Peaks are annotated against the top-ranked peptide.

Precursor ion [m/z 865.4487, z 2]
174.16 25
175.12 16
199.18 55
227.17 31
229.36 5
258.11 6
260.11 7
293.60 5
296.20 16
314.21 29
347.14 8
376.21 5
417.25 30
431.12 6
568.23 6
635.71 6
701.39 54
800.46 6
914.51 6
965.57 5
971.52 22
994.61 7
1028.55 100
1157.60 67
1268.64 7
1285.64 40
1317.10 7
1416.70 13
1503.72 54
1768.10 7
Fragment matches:
mz,ion
175.12,y1
199.18,a2
227.17,b2
258.11,internal QE
260.11,internal MQ
296.20,b3-H2O
314.21,b3
347.14,internal SMQ
417.25,y3
701.39,y6
800.46,y7
914.51,y8
971.52,y9
1028.55,y10
1157.60,y11
1268.64,y12-NH3
1285.64,y12
1416.70,y13
1503.72,y14
Peptide call: IISMQEGGNVGQVLER (confidence 0.99)
Modified residues: none
Formula: C72H124N22O25S
Bond coverage: 11 of 15
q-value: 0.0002
From protein: Probable arginine kinase F46H5.3 (F46H5.3, Q10454)
Position in protein: 271-286
Observed mass: 1728.883 Da

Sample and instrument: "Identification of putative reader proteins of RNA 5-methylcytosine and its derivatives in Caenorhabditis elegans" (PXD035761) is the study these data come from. Biological source: Caenorhabditis elegans. Conditions of this sample: material: whole worm lysate, RNA bait pulldown; time: gravid adult; medium: NGM plates with E. coli HB101. Digestion: trypsin. Measurements were performed with Q Exactive as the instrument. The peak lists were processed by MaxQuant, which moves fragments of known charge to their 1+ m/z.